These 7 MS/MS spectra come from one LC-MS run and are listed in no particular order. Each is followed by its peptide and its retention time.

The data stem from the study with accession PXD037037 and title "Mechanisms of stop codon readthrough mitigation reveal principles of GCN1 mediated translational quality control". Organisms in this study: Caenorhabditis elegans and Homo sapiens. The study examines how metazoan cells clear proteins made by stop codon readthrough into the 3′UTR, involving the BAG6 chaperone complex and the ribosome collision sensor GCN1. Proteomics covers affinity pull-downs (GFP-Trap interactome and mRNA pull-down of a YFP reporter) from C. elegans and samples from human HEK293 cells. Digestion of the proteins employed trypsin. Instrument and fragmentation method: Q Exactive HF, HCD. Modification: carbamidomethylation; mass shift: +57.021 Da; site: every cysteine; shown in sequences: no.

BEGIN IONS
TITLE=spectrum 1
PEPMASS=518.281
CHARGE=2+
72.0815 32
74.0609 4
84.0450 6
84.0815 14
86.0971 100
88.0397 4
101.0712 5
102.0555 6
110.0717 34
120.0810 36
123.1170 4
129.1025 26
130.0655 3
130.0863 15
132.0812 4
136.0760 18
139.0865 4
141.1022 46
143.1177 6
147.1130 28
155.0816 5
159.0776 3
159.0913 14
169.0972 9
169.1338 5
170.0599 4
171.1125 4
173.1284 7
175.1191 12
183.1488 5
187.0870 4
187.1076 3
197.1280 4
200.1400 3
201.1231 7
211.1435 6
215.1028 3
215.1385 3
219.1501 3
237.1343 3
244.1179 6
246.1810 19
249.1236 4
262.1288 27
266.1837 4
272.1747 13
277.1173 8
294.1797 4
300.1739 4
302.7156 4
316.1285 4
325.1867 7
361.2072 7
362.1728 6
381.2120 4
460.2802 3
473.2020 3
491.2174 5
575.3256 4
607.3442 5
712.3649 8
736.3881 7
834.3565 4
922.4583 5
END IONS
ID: IWEFVDVK
Probability correct: 0.99
Assigned peaks:
mz,ion
86.0971,immonium L/I
120.0810,immonium F
72.0815,immonium V
147.1130,y(1)
129.1025,y(1)-18
246.1810,y(2)
130.0863,y(1)-17
84.0815,immonium K-17
159.0913,immonium W
272.1747,a(2)
277.1173,internal-EF
736.3881,y(6)
361.2072,y(3)
84.0450,immonium E-18
102.0555,immonium E
362.1728,internal-FVD
922.4583,y(7)
491.2174,internal-EFVD
607.3442,y(5)
249.1236,internal-EF-28
300.1739,b(2)
316.1285,internal-WE
88.0397,immonium D
187.1076,internal-VD-28
460.2802,y(4)
215.1028,internal-VD
Elution time: 123.8 minutes

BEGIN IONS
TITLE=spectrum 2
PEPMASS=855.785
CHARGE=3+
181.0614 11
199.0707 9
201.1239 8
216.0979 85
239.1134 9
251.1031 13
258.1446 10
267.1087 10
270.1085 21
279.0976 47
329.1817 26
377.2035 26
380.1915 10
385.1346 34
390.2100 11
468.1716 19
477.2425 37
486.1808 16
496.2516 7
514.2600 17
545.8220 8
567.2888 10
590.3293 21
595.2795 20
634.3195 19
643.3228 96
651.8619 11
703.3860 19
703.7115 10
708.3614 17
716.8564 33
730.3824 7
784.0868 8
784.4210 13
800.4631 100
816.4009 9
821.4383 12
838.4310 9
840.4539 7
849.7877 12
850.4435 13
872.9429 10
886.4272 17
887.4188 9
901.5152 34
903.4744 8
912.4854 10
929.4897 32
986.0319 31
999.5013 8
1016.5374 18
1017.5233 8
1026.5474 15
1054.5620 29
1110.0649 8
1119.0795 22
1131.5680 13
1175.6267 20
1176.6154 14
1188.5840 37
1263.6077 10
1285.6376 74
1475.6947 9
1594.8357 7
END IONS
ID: SQLEHILLRPDTYIGSVEHTEK
Probability correct: 0.99
Assigned peaks:
mz,ion
216.0979,b(2)
929.4897,y(16)^2+
986.0319,y(17)^2+
1054.5620,y(18)^2+
329.1817,b(3)
377.2035,y(3)
1119.0795,y(19)^2+
595.2795,b(5)
1175.6267,y(20)^2+
886.4272,y(8)
514.2600,y(4)
708.3614,b(6)
1026.5474,b(18)^2+
784.4210,y(20)^3+ isotope
821.4383,b(7)
849.7877,precursor-18^3+
651.8619,b(11)^2+
912.4854,b(16)^2+
258.1446,y(2)-18
567.2888,a(5)
1263.6077,y(11)
872.9429,y(15)^2+
380.1915,internal-LEH
816.4009,y(14)^2+
1475.6947,y(13)
199.0707,b(2)-17
545.8220,b(9)^2+
1110.0649,y(19)-18^2+
1017.5233,b(18)-18^2+
903.4744,b(16)-18^2+
784.0868,y(20)^3+
999.5013,y(9)
496.2516,y(4)-18
840.4539,b(14)^2+
Elution time: 118.0 minutes

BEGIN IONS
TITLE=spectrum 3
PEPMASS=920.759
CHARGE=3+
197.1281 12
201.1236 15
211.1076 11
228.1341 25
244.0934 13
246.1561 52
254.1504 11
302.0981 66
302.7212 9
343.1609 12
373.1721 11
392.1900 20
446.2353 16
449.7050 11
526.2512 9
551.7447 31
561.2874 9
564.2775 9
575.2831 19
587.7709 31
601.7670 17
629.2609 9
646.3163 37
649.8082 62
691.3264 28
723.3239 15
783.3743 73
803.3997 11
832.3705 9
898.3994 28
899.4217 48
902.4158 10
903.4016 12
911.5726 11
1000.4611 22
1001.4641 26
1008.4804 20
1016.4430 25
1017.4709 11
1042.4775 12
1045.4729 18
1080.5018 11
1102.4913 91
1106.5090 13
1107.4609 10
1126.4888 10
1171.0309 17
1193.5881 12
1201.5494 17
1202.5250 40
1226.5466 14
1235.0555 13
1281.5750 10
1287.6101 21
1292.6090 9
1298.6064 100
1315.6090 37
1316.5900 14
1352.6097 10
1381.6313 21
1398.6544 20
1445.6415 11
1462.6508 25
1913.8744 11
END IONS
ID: LNQEEMRDWIM(+15.99)PVGFDHAEAEAR
Probability correct: 0.99
Assigned peaks:
mz,ion
1298.6064,y(12)
1102.4913,y(10)
783.3743,y(7)
649.8082,y(12)^2+
246.1561,y(2)
899.4217,precursor-64^3+
1202.5250,b(9)
1315.6090,b(10)
646.3163,y(6)
551.7447,y(10)^2+
898.3994,y(8)
691.3264,y(13)-64^2+
1016.4430,b(8)
228.1341,b(2)
1462.6508,b(11)
1287.6101,a(10)
1398.6544,b(11)-64
1008.4804,y(17)^2+
392.1900,y(7)^2+
575.2831,y(5)
1045.4729,y(9)
1201.5494,y(11)
601.7670,b(9)^2+
446.2353,y(4)
723.3239,y(13)^2+
197.1281,internal-PV
254.1504,internal-PVG
211.1076,b(2)-17
1445.6415,y(13)
449.7050,y(8)^2+
1913.8744,b(16)-64
1281.5750,y(12)-17
Elution time: 124.4 minutes

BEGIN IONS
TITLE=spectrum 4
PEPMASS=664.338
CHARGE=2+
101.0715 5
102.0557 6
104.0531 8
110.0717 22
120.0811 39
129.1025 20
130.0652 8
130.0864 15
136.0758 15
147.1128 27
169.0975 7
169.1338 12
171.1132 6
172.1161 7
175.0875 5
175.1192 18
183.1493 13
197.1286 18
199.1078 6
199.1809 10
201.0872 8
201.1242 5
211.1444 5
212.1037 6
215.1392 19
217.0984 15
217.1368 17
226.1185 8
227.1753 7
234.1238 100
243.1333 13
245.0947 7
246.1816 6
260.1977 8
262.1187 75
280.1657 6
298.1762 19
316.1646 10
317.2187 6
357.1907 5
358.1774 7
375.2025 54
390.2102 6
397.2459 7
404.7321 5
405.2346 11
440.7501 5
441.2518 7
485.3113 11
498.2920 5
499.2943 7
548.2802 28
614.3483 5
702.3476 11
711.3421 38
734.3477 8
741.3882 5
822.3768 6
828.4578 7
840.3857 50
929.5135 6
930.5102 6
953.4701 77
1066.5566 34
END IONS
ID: NFIIEYGTGSAR
Probability correct: 0.99
Assigned peaks:
mz,ion
234.1238,a(2)
953.4701,y(9)
262.1187,b(2)
375.2025,b(3)
840.3857,y(8)
120.0811,immonium F
711.3421,y(7)
1066.5566,y(10)
548.2802,y(6)
215.1392,internal-IE-28
175.1192,y(1)
136.0758,immonium Y
243.1333,internal-IE
316.1646,y(3)-17
199.1809,internal-II-28
358.1774,b(3)-17
245.0947,b(2)-17
227.1753,internal-II
822.3768,y(8)-18
102.0557,immonium E
390.2102,y(4)
357.1907,b(3)-18
Elution time: 99.0 minutes

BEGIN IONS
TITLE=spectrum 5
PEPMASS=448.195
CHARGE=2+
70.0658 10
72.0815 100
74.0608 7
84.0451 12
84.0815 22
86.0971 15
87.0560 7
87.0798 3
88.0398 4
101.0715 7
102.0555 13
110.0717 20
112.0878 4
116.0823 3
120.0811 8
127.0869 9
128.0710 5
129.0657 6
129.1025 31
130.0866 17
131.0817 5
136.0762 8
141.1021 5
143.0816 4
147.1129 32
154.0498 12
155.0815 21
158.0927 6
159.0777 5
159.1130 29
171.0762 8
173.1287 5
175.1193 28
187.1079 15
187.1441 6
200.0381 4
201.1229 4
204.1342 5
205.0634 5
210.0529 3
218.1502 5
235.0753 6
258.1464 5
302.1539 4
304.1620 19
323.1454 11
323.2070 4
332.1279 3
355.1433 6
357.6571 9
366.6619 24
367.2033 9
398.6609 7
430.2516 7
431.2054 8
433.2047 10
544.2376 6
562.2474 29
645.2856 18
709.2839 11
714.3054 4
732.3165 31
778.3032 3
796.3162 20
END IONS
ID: VSM(+15.99)EEER
Probability correct: 0.99
Assigned peaks:
mz,ion
72.0815,immonium V
732.3165,y(6)-64
562.2474,y(4)
159.1130,a(2)
175.1193,y(1)
366.6619,y(6)-64^2+
796.3162,y(6)
304.1620,y(2)
645.2856,y(5)-64
187.1079,b(2)
102.0555,immonium E
84.0451,immonium E-18
323.1454,y(5)-64^2+
709.2839,y(5)
433.2047,y(3)
398.6609,y(6)^2+
355.1433,y(5)^2+
544.2376,y(4)-18
158.0927,y(1)-17
112.0878,immonium R-17
778.3032,y(6)-18
Elution time: 9.7 minutes

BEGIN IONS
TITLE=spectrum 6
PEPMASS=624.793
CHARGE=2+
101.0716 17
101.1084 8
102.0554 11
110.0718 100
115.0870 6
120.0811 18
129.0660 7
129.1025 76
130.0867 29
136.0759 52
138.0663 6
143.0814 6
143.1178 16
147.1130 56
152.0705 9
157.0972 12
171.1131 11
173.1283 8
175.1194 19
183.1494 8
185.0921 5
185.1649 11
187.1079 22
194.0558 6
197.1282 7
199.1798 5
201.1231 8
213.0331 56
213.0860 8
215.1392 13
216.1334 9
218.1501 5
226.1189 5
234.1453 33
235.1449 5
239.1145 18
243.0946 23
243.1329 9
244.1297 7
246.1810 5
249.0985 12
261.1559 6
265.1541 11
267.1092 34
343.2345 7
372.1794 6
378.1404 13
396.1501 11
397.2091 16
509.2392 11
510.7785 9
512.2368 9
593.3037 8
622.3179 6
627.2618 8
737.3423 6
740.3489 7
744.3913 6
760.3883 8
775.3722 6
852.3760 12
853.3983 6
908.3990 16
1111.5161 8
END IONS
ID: HEELIDDYSK
Probability correct: 0.99
Assigned peaks:
mz,ion
110.0718,immonium H
129.1025,y(1)-18
147.1130,y(1)
136.0759,immonium Y
267.1092,b(2)
234.1453,y(2)
130.0867,y(1)-17
239.1145,a(2)
397.2091,y(3)
378.1404,b(3)-18
215.1392,internal-EL-28
852.3760,b(7)
249.0985,b(2)-18
102.0554,immonium E
396.1501,b(3)
509.2392,b(4)
512.2368,y(4)
216.1334,y(2)-18
243.1329,internal-EL
627.2618,y(5)
101.1084,immonium K
1111.5161,y(9)
740.3489,y(6)
622.3179,b(5)
372.1794,internal-EEL
737.3423,b(6)
Elution time: 48.7 minutes

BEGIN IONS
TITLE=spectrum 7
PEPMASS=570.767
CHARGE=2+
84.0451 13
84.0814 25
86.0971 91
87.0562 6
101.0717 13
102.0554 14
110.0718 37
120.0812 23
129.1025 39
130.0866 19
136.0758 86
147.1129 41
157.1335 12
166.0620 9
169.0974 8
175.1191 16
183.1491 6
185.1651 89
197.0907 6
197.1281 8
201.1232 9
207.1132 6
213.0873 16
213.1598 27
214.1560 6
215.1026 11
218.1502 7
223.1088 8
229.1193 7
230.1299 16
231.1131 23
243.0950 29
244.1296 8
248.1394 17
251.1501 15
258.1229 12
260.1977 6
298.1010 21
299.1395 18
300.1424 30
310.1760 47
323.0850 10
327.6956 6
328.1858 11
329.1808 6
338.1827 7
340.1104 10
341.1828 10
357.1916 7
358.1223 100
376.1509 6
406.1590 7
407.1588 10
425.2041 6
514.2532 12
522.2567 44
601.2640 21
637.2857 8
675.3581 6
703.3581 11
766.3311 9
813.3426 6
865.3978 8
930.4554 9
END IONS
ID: QFVEDPDYK
Probability correct: 0.99
Assigned peaks:
mz,ion
136.0758,immonium Y
310.1760,y(2)
522.2567,y(4)
147.1129,y(1)
129.1025,y(1)-18
84.0814,immonium K-17
120.0812,immonium F
601.2640,b(5)-18
130.0866,y(1)-17
248.1394,a(2)
102.0554,immonium E
84.0451,immonium E-18
101.0717,a(1)
258.1229,b(2)-18
766.3311,y(6)
865.3978,y(7)
637.2857,y(5)
357.1916,b(3)-18
425.2041,y(3)
813.3426,b(7)-18
376.1509,internal-PDY
Elution time: 58.7 minutes